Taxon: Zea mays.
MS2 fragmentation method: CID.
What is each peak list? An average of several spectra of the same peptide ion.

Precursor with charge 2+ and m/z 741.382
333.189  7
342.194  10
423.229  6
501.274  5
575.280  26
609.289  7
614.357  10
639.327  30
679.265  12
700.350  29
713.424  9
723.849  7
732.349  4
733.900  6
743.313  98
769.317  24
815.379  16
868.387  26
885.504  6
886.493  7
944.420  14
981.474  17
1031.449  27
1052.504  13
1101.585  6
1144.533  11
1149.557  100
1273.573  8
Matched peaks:
mz,ion
423.229,y(3)
609.289,y(5)
769.317,y(6)
868.387,y(7)
981.474,y(8)
1052.504,y(9)
1149.557,y(10)
575.280,y(10)²⁺
639.327,y(11)²⁺
333.189,b(3)
501.274,b(5)
614.357,b(6)
713.424,b(7)
Interpretation: GFKPALVC[+57.0215]ADTFR (99%)
Modified residues: carbamidomethylation on C8
Chemical formula: C67H104N18O18S
Backbone bonds with an ion: 8 of 12
Residues the ladder does not order: G1-F2, A9-D10, T11-R13